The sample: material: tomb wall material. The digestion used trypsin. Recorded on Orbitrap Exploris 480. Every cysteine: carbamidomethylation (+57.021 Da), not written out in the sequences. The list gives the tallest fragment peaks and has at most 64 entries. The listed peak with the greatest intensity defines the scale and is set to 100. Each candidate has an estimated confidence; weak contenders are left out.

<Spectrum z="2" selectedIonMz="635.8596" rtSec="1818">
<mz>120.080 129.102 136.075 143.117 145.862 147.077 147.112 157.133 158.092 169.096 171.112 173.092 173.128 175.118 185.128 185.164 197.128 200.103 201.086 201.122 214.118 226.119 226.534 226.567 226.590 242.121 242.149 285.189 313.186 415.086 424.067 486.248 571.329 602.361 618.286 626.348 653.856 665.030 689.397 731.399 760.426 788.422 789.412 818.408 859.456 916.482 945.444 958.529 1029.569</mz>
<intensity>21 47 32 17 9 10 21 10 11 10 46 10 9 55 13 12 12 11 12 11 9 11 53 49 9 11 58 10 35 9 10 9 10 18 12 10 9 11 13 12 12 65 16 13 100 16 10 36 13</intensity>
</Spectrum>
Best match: VAAAVAGEGTAVVR - 99%
PTMs: none
Formula: C54H95N17O18
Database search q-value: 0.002
Measured neutral mass: 1269.705 Da
Fragment assignments: 143.12 = a2; 158.09 = y1-NH3; 171.11 = b2; 173.09 = internal TA; 175.12 = y1; 214.12 = internal AAA; 242.15 = b3; 285.19 = a4; 313.19 = b4; 602.36 = y6; 731.40 = y7; 788.42 = y8; 859.46 = y9; 958.53 = y10; 1029.57 = y11